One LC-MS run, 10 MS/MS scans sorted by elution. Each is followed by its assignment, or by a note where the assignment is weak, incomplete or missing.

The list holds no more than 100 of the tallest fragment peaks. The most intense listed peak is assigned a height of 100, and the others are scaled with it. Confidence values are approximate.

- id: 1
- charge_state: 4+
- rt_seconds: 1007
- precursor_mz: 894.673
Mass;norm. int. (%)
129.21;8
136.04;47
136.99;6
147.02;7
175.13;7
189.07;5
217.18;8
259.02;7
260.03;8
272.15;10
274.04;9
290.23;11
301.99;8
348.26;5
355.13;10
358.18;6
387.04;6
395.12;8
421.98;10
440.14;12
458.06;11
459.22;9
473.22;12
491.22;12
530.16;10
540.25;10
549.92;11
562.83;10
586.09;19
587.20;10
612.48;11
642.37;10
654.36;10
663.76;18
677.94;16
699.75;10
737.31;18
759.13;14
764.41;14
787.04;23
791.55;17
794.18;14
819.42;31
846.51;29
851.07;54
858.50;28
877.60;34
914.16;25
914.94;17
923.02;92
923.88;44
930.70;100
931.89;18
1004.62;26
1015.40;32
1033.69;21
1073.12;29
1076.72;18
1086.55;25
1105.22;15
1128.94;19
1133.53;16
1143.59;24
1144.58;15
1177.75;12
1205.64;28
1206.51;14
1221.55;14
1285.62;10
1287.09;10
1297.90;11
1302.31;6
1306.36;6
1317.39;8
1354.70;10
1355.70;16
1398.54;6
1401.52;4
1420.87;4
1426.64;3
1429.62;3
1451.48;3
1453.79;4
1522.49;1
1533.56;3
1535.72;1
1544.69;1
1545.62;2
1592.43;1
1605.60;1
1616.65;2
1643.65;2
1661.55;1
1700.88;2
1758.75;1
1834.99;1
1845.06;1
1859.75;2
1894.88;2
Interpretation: SEGTTPEKNAASQQDAVTEGAM[Oxidation]PAATGKDQPPSTGK as its M+2 isotope
Probability: 85%
Not ruled out: other 15%
Explained intensity: 27%
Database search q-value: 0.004
Residues whose order the peaks leave open: S1-E2, P6-N9, S12-Q14, A16-V17, E19-G20, A21-M22, P23-Q30, P31-G35
Annotated peaks: y1-H2O = 129.21, y1 = 147.02, a2 = 189.07, b2 = 217.18, b3 = 274.04, b5-H2O = 458.06, y6 = 586.09, y6 isotope = 587.20, y14^2+ = 677.94, y16^2+ = 787.04, y27^3+ = 877.60, y19^2+ = 930.70, b10 or y21^2+ = 1015.40, y31^3+ = 1033.69, y22^2+ = 1073.12, b11 = 1086.55, y14 = 1354.70, a14 = 1401.52, b14 = 1429.62, b15 = 1544.69, y18 = 1758.75, y19 = 1859.75

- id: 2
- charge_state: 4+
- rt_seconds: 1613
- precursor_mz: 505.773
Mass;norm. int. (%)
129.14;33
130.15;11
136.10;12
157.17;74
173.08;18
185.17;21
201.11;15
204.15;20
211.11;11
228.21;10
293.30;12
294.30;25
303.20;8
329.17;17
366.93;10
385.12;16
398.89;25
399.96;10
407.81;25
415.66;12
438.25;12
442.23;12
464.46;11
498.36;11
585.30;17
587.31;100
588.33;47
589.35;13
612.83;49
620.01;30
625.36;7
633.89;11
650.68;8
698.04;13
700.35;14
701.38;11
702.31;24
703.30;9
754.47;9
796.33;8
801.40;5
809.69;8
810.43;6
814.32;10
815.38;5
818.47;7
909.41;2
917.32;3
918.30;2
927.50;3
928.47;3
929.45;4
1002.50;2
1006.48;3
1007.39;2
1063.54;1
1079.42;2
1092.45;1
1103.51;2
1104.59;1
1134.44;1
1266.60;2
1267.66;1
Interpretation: AIAEQLKYTGN[Deamidated]KDAAAAVGK
Probability: 90%
Explained intensity: 61%
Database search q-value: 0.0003
Residues whose order the peaks leave open: A1-I2, A3-E4, Q5-L6, G10-N11, G19-K20
Annotated peaks: y1-H2O = 129.14, Y immonium = 136.10, a2 = 157.17, b2 = 185.17, y2 = 204.15, a3 = 228.21, y7^2+ = 294.30, y3 = 303.20, b4 = 385.12, y9^2+ = 415.66, y10-H2O^2+ = 464.46, y6-H2O = 498.36, y7 = 587.31, y7 isotope = 588.33, y18^3+ = 612.83, y13^2+ = 633.89, y14^2+ = 698.04, y8 = 702.31, y8 isotope = 703.30, b7 or y15^2+ = 754.47, y16^2+ = 818.47, b8 = 917.32, y10-H2O = 927.50, y11 = 1002.50, y12 = 1103.51, y12 isotope = 1104.59, y13 = 1266.60, y13 isotope = 1267.66

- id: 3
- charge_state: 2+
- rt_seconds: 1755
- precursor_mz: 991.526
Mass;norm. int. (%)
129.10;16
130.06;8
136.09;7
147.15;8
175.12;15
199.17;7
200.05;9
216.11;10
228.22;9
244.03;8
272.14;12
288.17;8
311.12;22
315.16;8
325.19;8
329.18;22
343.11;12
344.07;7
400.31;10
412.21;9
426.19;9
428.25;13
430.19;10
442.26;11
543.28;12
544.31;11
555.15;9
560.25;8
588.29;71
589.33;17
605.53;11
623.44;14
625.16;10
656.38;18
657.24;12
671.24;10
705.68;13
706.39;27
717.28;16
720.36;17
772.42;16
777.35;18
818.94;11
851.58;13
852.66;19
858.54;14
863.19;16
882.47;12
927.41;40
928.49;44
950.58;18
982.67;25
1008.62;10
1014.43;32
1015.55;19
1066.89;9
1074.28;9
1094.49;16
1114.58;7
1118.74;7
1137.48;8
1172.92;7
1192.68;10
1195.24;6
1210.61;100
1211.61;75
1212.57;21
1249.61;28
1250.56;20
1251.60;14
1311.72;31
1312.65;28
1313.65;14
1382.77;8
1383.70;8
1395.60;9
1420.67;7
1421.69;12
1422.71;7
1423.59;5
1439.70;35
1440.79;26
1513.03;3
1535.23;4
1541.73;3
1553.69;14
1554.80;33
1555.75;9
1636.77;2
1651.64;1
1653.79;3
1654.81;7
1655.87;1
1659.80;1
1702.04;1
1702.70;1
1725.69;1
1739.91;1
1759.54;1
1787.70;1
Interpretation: LSQVN[Deamidated]GATPVSPIEPESKK
Probability: 98%
Explained intensity: 52%
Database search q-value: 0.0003
Residues whose order the peaks leave open: L1-Q3, P9-V10, P12-I13, P15-K18
Annotated peaks: y1-H2O = 129.10, y1 = 147.15, b3-H2O = 311.12, b3 = 329.18, a4 = 400.31, b4 = 428.25, b5 = 543.28, y5 = 588.29, y5 isotope = 589.33, y12^2+ = 656.38, b7 = 671.24, y6 = 717.28, y14^2+ = 720.36, b8 = 772.42, y8 = 927.41, parent-H2O^2+ = 982.67, y9 = 1014.43, y9 isotope = 1015.55, y11 = 1210.61, y11 isotope = 1211.61, y12 = 1311.72, y12 isotope = 1312.65, y13 = 1382.77, y13 isotope = 1383.70, y14-H2O = 1421.69, y14 = 1439.70, y14 isotope = 1440.79, y15 = 1554.80, y15 isotope = 1555.75, y16-NH3 = 1636.77, y16 = 1653.79

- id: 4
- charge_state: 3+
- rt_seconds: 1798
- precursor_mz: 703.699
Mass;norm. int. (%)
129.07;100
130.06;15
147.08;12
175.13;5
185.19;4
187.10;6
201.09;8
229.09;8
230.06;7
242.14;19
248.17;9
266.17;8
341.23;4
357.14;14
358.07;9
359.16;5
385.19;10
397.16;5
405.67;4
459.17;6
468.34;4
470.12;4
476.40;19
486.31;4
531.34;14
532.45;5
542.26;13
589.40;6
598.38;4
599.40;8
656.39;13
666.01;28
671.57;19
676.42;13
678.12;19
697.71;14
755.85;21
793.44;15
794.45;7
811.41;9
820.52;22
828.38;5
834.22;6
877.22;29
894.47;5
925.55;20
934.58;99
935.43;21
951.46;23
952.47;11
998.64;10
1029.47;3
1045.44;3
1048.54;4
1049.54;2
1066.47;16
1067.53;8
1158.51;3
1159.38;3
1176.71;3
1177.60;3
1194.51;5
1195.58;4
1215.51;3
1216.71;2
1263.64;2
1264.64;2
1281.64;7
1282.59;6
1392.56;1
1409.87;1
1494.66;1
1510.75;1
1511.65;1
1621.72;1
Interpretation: no reliable match

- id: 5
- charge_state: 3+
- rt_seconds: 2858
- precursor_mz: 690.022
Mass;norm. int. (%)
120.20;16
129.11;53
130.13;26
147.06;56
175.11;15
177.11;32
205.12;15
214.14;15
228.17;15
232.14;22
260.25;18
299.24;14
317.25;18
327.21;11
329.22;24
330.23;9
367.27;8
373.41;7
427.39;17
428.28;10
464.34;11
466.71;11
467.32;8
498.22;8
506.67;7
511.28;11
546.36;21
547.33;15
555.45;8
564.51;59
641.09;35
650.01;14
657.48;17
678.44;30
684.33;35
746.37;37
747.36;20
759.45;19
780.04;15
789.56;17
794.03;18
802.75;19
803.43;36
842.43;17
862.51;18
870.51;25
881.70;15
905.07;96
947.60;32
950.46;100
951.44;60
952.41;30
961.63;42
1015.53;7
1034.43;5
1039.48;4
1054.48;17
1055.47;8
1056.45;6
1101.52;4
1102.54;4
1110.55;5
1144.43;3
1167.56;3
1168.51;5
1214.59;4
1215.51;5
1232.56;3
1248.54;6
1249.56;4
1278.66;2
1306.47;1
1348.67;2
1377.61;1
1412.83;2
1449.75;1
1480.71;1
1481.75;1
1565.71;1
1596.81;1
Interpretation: GRN[Deamidated]RGLAQGTDVSFGSFGLK
Probability: 50%
Not ruled out: GRNRGLAQ[Deamidated]GTDVSFGSFGLK 35%; other 15%
Same sequence; the site is what is uncertain.
Annotated peaks, assuming the first: F immonium = 120.20, y1-H2O = 129.11, y1 = 147.06, b2 = 214.14, y2 = 260.25, y3-H2O = 299.24, y3 = 317.25, b3 = 329.22, y4 = 464.34, b4-H2O = 467.32, b11-H2O^2+ = 555.45, b11^2+ = 564.51, b13^2+ = 657.48, parent-H2O^3+ = 684.33, b15^2+ = 759.45, b16-H2O^2+ = 794.03, b16^2+ = 802.75, y8 = 842.43, y17^2+ = 870.51, b18^2+ = 905.07, b19^2+ = 961.63, y10-NH3 = 1039.48, b11-NH3 = 1110.55, y12 = 1214.59

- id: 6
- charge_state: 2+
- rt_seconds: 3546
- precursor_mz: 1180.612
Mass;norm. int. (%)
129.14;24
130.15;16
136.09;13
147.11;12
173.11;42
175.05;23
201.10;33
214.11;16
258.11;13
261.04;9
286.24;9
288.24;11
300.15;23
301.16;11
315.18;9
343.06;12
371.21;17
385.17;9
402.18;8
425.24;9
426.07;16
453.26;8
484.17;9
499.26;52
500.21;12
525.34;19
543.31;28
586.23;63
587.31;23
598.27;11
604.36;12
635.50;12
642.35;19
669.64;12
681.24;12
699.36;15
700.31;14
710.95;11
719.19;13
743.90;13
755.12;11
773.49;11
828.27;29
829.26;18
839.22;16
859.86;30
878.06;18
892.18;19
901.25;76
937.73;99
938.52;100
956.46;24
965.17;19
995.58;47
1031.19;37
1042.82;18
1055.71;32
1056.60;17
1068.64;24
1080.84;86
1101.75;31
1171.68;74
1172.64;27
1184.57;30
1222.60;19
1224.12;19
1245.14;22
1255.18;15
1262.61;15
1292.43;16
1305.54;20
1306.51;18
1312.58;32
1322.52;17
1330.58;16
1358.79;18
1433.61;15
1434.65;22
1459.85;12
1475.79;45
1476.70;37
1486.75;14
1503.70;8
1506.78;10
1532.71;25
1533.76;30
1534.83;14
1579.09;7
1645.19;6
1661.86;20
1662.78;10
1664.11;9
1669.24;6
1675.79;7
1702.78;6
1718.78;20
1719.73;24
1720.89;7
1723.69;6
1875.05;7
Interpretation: TVVADGVGQ[Deamidated]GYKEVQEISPNLR
Probability: 85%
Not ruled out: other 15%
Explained intensity: 55%
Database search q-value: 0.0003
Residues whose order the peaks leave open: T1-V2, G8-G10, Q15-I17
Annotated peaks: Y immonium = 136.09, a2 = 173.11, y1 = 175.05, b2 = 201.10, y2 = 288.24, b3 = 300.15, a4 = 343.06, b4 = 371.21, y3-NH3 = 385.17, y3 = 402.18, y4 = 499.26, y4 isotope = 500.21, b6-H2O = 525.34, b6 = 543.31, y5 = 586.23, y5 isotope = 587.31, b7 = 642.35, b8-H2O = 681.24, b8 or y6 = 699.36, b9 or y7 = 828.27, y15^2+ = 859.86, y17^2+ = 937.73, y8 = 956.46, y18^2+ = 995.58, y19^2+ = 1031.19, y9 = 1055.71, y9 isotope = 1056.60, y20^2+ = 1080.84, parent-H2O^2+ = 1171.68, y10 = 1184.57, b13 = 1305.54, b13 isotope = 1306.51, y11 = 1312.58, y12 = 1475.79, y12 isotope = 1476.70, y13 or b15 = 1532.71, y14 or b16 = 1661.86, y15 = 1718.78, y15 isotope = 1719.73, y17 = 1875.05

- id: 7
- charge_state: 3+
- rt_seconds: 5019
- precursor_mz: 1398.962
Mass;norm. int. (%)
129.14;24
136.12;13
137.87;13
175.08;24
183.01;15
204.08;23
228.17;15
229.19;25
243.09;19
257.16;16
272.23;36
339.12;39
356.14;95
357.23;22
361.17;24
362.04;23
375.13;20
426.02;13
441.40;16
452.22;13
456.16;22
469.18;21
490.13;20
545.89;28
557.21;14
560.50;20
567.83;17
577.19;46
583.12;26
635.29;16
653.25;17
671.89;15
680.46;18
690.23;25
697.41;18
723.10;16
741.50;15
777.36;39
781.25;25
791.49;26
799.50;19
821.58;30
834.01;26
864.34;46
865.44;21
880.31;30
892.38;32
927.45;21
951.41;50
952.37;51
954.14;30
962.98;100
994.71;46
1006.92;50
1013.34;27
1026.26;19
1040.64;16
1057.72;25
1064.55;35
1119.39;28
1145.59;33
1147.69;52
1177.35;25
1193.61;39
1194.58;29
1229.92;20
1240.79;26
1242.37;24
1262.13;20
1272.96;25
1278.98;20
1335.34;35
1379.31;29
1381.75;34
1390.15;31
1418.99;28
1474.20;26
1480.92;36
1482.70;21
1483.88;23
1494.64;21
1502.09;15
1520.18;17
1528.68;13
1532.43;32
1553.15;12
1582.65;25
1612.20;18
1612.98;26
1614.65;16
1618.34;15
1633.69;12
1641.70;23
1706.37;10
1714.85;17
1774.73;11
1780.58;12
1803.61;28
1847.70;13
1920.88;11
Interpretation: LNQLSN[Deamidated]QVDNLRLADNDSDGSPMDSDGEELSSSISEWR
Probability: 50%
Not ruled out: LNQLSNQ[Deamidated]VDNLRLADNDSDGSPMDSDGEELSSSISEWR 30%; other 20%
Same sequence; the site is what is uncertain.
Annotated peaks, assuming the first: y1 = 175.08, b2 = 228.17, b3-NH3 = 339.12, b3 = 356.14, b3 isotope = 357.23, y2 = 361.17, b4-NH3 = 452.22, b4 = 469.18, y3 = 490.13, y4 = 577.19, b6-H2O = 653.25, y5 = 690.23, y6 = 777.36, b7-H2O = 781.25, b7 = 799.50, y7 = 864.34, y7 isotope = 865.44, y8 = 951.41, b17^2+ or y17^2+ = 962.98, b18^2+ or y18^2+ = 1006.92, b9 = 1013.34, y9 = 1064.55, y10 or y22^2+ = 1193.61, y13 = 1494.64, b28^2+ = 1502.09, y29-H2O^2+ = 1582.65

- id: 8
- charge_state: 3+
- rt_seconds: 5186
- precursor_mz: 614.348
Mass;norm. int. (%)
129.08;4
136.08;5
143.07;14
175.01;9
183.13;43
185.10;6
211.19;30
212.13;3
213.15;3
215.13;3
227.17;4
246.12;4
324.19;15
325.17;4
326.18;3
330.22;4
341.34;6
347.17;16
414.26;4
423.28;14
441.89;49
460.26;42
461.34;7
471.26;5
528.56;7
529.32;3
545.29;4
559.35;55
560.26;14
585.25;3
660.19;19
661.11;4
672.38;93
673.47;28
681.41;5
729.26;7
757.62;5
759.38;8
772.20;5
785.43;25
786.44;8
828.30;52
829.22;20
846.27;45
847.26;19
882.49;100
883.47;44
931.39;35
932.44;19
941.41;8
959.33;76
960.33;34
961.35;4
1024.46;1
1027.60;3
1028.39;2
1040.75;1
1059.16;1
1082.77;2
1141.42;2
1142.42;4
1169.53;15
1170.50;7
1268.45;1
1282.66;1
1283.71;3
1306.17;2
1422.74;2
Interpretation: WRSN[Deamidated]DVSLPILVLTAR
Probability: 95%
Explained intensity: 74%
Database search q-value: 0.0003
Residues whose order the peaks leave open: W1-N4
Annotated peaks: y1 = 175.01, y2 = 246.12, y3 = 347.17, y8^2+ = 441.89, y4 = 460.26, y4 isotope = 461.34, b8-H2O^2+ = 471.26, b9^2+ = 528.56, b4 = 545.29, y5 = 559.35, y5 isotope = 560.26, b10^2+ = 585.25, b5 = 660.19, b5 isotope = 661.11, y6 = 672.38, y6 isotope = 673.47, b6 = 759.38, y7 = 785.43, y7 isotope = 786.44, y15^2+ or b7-H2O = 828.30, b7 = 846.27, b7 isotope = 847.26, y8 = 882.49, y8 isotope = 883.47, b8-H2O = 941.41, b8 = 959.33, b8 isotope = 960.33, y10 = 1082.77, b10 = 1169.53, b10 isotope = 1170.50, b11 = 1282.66

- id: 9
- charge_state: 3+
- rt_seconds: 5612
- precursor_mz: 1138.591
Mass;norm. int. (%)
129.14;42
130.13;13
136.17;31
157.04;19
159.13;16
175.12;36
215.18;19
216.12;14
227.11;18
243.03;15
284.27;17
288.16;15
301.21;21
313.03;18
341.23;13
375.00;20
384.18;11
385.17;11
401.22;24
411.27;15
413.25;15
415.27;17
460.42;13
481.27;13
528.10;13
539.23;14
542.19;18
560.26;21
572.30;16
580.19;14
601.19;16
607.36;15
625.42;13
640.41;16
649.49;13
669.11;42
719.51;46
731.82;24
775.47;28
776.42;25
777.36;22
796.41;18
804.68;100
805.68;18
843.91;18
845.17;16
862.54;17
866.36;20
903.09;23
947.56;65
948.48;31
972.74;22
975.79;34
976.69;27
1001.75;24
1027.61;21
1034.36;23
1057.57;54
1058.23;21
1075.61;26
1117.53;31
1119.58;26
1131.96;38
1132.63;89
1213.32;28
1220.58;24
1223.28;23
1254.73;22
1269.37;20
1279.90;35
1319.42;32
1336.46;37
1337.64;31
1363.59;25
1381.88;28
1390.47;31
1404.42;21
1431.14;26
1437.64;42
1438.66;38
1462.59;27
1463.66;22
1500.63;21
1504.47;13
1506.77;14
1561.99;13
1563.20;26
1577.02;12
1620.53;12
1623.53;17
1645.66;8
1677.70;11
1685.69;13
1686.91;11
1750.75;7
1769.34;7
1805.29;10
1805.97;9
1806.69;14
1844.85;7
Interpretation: LESNYLRGTIAEDLNDGLTGGFKGDNFLLIR as its M+2 isotope
Probability: 95%
Explained intensity: 47%
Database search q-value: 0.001
Residues whose order the peaks leave open: L1-E2, S3-Y5, L6-T9, I10-D13, L14-D16, G17-L18, G21-F22, G24-D25, N26-L28
Annotated peaks: Y immonium = 136.17, y1-H2O = 157.04, y1 = 175.12, a2 = 215.18, b2 = 243.03, y2 = 288.16, y3-NH3 = 384.18, y3 = 401.22, b5 = 607.36, y11^2+ = 640.41, y12^2+ = 669.11, y13^2+ = 719.51, b13^2+ = 731.82, y6 = 775.47, y15^2+ = 804.68, b16^2+ = 903.09, y8 = 947.56, y8 isotope = 948.48, y18^2+ = 975.79, b9 = 1034.36, y29^3+ or y9-H2O = 1057.57, b20-H2O^2+ = 1058.23, y9 = 1075.61, a10 = 1119.58, parent-H2O^3+ = 1131.96, y11 = 1279.90, b25^2+ = 1319.42, y12 = 1336.46, y12 isotope = 1337.64, y13 = 1437.64, y13 isotope = 1438.66, b13 = 1462.59, b13 isotope = 1463.66, b29^2+ = 1563.20, b17-NH3 = 1844.85

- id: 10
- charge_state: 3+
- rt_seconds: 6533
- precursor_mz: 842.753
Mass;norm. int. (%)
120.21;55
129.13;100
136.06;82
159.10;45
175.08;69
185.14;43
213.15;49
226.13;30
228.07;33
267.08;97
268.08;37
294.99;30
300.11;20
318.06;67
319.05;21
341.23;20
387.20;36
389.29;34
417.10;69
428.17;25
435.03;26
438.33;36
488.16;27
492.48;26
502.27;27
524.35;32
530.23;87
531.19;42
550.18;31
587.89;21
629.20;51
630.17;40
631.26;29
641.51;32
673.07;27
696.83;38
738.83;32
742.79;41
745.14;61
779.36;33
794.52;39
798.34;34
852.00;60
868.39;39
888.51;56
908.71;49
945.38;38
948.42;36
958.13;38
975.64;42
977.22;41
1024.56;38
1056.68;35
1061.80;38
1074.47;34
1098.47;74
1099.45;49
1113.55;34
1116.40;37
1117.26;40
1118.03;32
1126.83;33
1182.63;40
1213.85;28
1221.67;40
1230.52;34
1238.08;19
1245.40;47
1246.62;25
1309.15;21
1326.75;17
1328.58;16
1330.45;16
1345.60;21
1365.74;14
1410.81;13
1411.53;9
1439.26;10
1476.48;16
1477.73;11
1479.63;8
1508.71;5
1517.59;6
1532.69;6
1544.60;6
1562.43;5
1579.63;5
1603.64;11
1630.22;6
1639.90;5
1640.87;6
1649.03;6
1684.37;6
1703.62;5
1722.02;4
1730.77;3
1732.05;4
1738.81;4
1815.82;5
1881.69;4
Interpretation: FFPGYVLVQMVM[Oxidation]N[Deamidated]DASWHLVR
Probability: 80%
Not ruled out: FFPGYVLVQM[Oxidation]VMN[Deamidated]DASWHLVR 15%
Same sequence; the site is what is uncertain.
Annotated peaks, assuming the first: F immonium = 120.21, Y immonium = 136.06, W immonium = 159.10, y1 = 175.08, a2 = 267.08, b2 = 294.99, y3 = 387.20, y7^2+ = 435.03, y8^2+ or y12^3+ = 492.48, y4 = 524.35, b11^2+ = 641.51, y11^2+ = 673.07, y12^2+ = 738.83, y14^2+ = 852.00, y7 = 868.39, y15^2+ or b16^2+ = 908.71, y16^2+ = 958.13, y9 = 1098.47, y9 isotope = 1099.45, y19^2+ = 1116.40, b19^2+ = 1126.83, b10 = 1182.63, y10 = 1245.40, y13 = 1603.64, y15 = 1815.82

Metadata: The proteins were cleaved with trypsin. Fragmentation was carried out by HCD, with Orbitrap Fusion as the instrument. Fragments were measured at unit resolution, so match them within 0.5 m/z.